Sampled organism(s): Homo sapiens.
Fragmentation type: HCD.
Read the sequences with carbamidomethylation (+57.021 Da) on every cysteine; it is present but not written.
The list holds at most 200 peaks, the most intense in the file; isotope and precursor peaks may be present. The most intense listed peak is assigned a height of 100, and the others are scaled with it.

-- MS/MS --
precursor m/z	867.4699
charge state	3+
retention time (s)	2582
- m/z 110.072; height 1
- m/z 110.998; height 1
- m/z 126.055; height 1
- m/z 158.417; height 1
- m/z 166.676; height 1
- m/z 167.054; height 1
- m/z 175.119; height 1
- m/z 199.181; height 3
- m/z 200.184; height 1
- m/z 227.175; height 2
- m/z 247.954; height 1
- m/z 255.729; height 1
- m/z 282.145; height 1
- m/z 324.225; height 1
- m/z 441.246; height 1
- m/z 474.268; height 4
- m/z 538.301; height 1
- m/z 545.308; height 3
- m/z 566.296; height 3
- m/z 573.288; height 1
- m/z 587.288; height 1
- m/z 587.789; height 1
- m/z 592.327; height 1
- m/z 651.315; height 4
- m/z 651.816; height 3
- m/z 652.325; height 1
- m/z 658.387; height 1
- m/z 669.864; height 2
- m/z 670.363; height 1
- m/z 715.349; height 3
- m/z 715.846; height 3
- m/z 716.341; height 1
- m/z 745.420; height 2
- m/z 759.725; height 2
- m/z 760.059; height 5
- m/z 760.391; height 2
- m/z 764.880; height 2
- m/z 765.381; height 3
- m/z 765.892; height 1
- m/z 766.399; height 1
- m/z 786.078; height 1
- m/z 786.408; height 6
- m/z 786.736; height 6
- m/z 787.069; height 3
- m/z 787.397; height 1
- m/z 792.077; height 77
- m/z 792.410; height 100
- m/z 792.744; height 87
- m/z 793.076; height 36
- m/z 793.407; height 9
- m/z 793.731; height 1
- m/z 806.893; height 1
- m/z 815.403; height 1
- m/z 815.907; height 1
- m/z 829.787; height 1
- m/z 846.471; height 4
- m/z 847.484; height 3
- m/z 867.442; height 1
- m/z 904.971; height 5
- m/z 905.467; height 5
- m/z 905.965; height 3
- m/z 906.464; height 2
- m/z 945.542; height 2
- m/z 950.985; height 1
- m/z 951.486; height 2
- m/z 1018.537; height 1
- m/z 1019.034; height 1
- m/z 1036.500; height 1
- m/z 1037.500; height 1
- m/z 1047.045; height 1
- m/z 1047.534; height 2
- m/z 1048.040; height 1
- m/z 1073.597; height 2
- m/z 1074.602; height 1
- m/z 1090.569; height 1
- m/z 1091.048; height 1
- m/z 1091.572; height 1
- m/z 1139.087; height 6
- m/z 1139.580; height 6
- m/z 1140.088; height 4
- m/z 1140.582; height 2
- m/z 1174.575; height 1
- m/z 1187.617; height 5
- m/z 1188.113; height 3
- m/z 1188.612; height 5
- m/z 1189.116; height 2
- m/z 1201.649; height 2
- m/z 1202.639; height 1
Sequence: LLPPSGGGLPSAQSHQQVTSLAPTTR 90%
Elemental formula: C112H186N34O37; Monoisotopic mass: 2599.3718 Da; Share of listed intensity explained: 85%; Cleavages seen: 16 of 25; Protein match: Synaptotagmin-3 (SYT3, Q9BQG1); Position in protein: 200-225; Taxon: Homo sapiens; Measured neutral mass: 2599.388 Da; Residues whose order the peaks leave open: G7-L9, P10-S14, P23-T25
What each peak is: 110.072 = imm H; 175.119 = y1+; 199.181 = a2+; 200.184 = a2+ isotope; 227.175 = b2+; 282.145 = int PPS; 324.225 = b3+; 474.268 = y4+; 545.308 = y5+; 592.327 = y11-H2O++; 658.387 = y6+; 669.864 = y12++; 670.363 = y12++ isotope; 745.420 = y7+; 759.725 = y23+++; 760.059 = y23+++ isotope; 760.391 = y23+++ 2nd isotope; 792.077 = y24+++; 792.410 = y24+++ isotope; 792.744 = y24+++ 2nd isotope; 793.076 = y24+++ 3rd isotope; 846.471 = y8+; 904.971 = y17++; 905.467 = y17++ isotope; 905.965 = y17++ 2nd isotope; 906.464 = y17++ 3rd isotope; 945.542 = y9+; 1018.537 = y20++; 1019.034 = y20++ isotope; 1047.045 = y21++; 1073.597 = y10+; 1074.602 = y10+ isotope; 1090.569 = y22++; 1139.087 = y23++; 1139.580 = y23++ isotope; 1140.088 = y23++ 2nd isotope; 1140.582 = y23++ 3rd isotope; 1187.617 = y24++; 1188.113 = y24++ isotope; 1188.612 = y24++ 2nd isotope; 1189.116 = y24++ 3rd isotope; 1201.649 = y11+